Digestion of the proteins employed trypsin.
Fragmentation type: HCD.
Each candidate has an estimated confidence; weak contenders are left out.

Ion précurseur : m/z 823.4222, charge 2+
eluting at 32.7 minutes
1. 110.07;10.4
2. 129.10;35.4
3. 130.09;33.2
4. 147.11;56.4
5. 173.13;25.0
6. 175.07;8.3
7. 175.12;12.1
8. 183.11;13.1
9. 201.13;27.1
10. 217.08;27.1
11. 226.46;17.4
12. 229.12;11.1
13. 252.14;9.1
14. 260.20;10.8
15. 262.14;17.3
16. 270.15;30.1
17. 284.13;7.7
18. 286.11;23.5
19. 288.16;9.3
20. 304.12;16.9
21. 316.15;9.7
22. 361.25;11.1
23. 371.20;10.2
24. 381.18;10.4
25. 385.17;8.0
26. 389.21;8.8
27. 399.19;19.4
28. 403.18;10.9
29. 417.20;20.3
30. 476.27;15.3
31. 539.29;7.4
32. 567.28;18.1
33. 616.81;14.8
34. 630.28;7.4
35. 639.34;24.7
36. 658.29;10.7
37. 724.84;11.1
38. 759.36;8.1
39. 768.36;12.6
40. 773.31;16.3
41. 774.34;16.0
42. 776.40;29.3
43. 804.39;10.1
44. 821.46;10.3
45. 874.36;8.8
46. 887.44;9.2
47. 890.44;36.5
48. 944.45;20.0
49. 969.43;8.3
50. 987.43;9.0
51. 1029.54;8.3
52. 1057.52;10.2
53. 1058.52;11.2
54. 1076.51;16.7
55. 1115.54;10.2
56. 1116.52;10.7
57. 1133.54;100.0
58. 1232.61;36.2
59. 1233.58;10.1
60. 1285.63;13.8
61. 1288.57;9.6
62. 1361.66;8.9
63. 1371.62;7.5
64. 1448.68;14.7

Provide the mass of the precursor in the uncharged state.
1644.830 Da, where the mass equals 2 times (m/z − 1.00728).

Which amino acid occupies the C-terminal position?
K (lysine).

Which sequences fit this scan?
RSQTDADLGIVEVDK (confidence 99%)

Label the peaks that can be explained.
y(1) (147.11), y(2) (262.14), b(7) (774.34), b(8) (887.44), b(9) (944.45), b(10) (1057.52), b(12) (1285.63), y(1)-H2O (129.10), y(1)-NH3 (130.09), a(10) (1029.54), b(10) isotope (1058.52)

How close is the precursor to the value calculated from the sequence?
Calc. m/z 823.4232, error -1.2 ppm.

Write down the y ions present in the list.
y1 and y2.